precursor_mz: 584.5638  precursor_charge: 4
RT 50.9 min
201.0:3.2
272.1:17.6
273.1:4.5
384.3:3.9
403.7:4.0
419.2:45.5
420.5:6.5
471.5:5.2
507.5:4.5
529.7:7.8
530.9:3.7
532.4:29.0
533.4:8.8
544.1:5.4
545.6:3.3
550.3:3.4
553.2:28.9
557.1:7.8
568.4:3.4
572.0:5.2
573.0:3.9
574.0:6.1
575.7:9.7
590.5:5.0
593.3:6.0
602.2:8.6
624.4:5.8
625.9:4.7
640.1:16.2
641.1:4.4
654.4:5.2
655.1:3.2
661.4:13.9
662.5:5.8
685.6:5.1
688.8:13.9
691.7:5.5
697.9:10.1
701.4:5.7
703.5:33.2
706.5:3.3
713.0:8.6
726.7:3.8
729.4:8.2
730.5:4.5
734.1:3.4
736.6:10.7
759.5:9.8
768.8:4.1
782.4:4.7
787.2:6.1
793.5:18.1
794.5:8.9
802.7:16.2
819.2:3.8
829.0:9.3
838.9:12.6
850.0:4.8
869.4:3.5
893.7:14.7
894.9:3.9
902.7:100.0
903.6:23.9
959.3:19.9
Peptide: GAVFTQHPAHPLLFSAELFPR [secure, 99%]
Modifications: none
Molecular formula: C111H163N29O27
Precursor error: -0.5 ppm
Observed mass: 2334.226 Da
Order not shown by the fragments: G1-A2, F4-L13, F14-S15, P20-R21
Peak labels:
272.1 → y(2)
419.2 → y(3)
532.4 → y(4)
533.4 → y(4) isotope
602.2 → b(17)³⁺
640.1 → b(18)³⁺
661.4 → y(5)
662.5 → y(5) isotope
685.6 → b(13)²⁺
688.8 → b(19)³⁺
703.5 → y(18)³⁺
736.6 → y(19)³⁺
793.5 → b(15)-H2O²⁺
802.7 → b(15)²⁺
829.0 → b(16)-H2O²⁺
893.7 → b(17)-H2O²⁺
902.7 → b(17)²⁺
959.3 → b(18)²⁺

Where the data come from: Sample species: Trypanosoma brucei brucei TREU927. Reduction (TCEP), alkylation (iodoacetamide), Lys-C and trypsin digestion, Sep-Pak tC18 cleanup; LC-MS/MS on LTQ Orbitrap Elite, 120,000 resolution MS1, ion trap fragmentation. Proteins were cut into peptides with trypsin. Instrument for these spectra: LTQ Orbitrap Elite. Fragments were measured at unit resolution, so match them within 0.5 m/z.